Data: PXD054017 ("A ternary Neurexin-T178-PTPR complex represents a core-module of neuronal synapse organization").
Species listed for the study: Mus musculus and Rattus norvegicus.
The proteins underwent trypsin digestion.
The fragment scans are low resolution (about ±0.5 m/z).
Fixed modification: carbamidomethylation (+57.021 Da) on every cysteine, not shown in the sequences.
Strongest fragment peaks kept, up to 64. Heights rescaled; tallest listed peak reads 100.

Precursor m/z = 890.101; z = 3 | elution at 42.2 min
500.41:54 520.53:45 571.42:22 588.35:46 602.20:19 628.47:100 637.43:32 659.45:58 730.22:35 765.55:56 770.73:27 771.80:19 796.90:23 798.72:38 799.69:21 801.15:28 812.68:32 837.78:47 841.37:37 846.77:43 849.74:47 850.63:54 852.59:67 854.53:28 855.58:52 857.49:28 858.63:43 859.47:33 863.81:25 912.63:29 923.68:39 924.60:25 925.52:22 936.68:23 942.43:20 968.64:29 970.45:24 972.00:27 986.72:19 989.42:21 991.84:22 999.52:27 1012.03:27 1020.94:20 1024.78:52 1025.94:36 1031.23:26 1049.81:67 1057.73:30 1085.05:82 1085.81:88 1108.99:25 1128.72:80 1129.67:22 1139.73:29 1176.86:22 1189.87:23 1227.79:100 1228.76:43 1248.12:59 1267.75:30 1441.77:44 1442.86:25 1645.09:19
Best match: [+27.9949]-SRSQTPLSTAAVSSQDTASHGAPLDR, probability 0.75; else anything else, probability 0.25
Assignments:
mz,ion
500.41,y4+
571.42,y5+
588.35,b5+
628.47,y6+
765.55,y7+
852.59,y8+
923.68,y9+
924.60,y9+ isotope
968.64,b9-H2O+
986.72,b9+
1012.03,b20-H2O++
1020.94,b20++
1024.78,y10+
1025.94,y10+ isotope
1049.81,b21++
1057.73,b10+
1085.05,b22++
1128.72,b11+
1129.67,b11+ isotope
1139.73,y11+
1227.79,b12+
1228.76,b12+ isotope
1267.75,y12+
1441.77,y14+
1442.86,y14+ isotope